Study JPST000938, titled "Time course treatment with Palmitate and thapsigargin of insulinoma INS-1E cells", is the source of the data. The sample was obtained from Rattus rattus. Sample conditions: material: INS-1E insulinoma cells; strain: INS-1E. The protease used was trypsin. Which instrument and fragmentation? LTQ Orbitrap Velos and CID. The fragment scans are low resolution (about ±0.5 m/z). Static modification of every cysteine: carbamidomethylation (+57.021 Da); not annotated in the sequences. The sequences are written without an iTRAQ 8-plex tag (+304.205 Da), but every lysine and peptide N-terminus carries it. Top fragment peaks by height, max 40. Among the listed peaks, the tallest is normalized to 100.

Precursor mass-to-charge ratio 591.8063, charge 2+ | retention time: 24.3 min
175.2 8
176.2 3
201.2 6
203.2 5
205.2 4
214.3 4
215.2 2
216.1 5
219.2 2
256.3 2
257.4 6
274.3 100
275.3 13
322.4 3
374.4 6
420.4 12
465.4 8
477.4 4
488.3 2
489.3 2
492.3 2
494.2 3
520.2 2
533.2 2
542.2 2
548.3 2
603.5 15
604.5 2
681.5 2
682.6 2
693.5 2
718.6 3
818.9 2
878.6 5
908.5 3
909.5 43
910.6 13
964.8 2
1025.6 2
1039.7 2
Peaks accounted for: 175.2: y1, 274.3: y2, 603.5: y5, 718.6: y6, 465.4: b1, 693.5: b3, 909.5: b5, 256.3: y2-H2O, 257.4: y2-NH3, 604.5: y5 isotope, 910.6: b5 isotope
Best hit: CDLTDVR
Estimated confidence: highly likely
Modifications: only the fixed ones; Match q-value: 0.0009; Neutral mass: 1181.598 Da